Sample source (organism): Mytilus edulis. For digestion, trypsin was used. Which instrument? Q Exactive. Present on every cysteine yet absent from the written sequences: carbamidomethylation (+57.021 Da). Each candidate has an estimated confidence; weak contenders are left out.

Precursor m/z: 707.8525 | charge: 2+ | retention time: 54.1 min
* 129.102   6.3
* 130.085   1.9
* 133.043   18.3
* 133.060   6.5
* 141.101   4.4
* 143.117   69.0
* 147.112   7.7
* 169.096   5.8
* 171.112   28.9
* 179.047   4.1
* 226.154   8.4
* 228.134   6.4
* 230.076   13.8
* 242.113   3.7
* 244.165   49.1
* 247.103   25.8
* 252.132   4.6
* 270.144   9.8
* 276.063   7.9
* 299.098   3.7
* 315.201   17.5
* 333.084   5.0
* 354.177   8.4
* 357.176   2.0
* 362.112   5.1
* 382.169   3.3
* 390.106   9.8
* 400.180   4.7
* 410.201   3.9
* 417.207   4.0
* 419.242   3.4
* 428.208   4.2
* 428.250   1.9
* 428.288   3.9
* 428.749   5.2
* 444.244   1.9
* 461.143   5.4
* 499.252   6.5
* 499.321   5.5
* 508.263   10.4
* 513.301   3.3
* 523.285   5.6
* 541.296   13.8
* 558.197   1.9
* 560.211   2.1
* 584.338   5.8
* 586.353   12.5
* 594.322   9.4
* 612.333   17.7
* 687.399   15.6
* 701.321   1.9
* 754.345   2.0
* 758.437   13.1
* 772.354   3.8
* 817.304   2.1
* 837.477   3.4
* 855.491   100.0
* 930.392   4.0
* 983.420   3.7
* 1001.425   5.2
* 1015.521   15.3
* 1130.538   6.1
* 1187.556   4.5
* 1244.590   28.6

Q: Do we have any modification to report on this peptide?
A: No, none to report.

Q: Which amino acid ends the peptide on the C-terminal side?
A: K, that is, lysine.

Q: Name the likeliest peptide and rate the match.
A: AVGGDCPATSALAPK (99%)

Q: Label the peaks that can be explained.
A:
- y1-H2O, 129.102
- y1-NH3, 130.085
- immonium C(cam), 133.043
- PA-CO internal, 141.101
- a2, 143.117
- y1, 147.112
- PA internal, 169.096
- b2, 171.112
- y2-H2O, 226.154
- b3, 228.134
- GGD internal, 230.076
- y2, 244.165
- PAT-H2O internal, 252.132
- PAT internal, 270.144
- DC internal, 276.063
- y3, 315.201
- GDC internal, 333.084
- PATS internal, 357.176
- b5-H2O, 382.169
- GGDC internal, 390.106
- b5, 400.180
- y9-H2O 2+, 419.242
- y9 2+, 428.250
- y4, 428.288
- y5, 499.321
- y10 2+, 508.263
- PATSAL internal, 541.296
- b6, 560.211
- y6, 586.353
- y7, 687.399
- y8, 758.437
- y9-H2O, 837.477
- y9, 855.491
- y10, 1015.521
- y11, 1130.538
- y13, 1244.590

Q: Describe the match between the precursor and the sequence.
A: m/z (calc) = 707.8534; error = -1.2 ppm.

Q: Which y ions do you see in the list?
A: y1, y2, y3, y4, y5, y6, y7, y8, y9, y10, y11 and y13.